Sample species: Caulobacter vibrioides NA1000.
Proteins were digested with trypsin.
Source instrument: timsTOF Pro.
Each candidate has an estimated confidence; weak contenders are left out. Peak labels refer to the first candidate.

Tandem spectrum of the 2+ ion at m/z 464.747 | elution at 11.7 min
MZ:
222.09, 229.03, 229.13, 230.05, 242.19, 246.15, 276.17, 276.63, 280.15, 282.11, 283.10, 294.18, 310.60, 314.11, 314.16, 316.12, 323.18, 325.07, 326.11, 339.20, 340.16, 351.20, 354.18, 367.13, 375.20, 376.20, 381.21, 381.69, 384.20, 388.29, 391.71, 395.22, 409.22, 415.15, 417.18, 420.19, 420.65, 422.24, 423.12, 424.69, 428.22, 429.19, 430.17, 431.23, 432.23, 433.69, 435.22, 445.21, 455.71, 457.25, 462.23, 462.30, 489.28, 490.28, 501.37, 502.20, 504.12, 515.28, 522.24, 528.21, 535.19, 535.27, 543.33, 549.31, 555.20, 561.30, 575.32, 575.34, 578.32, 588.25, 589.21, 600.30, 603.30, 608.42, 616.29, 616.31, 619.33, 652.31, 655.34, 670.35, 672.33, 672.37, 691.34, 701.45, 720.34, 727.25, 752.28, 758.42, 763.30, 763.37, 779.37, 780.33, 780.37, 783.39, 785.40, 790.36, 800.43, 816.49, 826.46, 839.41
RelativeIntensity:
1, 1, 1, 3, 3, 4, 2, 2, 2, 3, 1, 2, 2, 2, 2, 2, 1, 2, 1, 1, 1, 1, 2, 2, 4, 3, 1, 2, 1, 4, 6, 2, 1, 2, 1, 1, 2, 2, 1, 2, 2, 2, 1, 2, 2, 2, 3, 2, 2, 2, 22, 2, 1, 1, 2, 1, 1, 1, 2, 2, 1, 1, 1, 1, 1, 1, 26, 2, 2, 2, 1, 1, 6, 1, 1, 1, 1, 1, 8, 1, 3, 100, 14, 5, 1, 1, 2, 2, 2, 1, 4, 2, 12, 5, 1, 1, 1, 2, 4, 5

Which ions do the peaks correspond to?
- y2, 246.15
- y3, 375.20
- y4, 462.23
- y5, 575.32
- y6, 672.37
- y7, 800.43
- b4, 354.18
- y4-NH3, 445.21
- y6-NH3, 655.34
- y7-NH3, 783.39
- y7-H2O++, 391.71
- a3, 229.13
- int. QPI, 339.20

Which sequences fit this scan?
AGQPISEAR, firm, 99%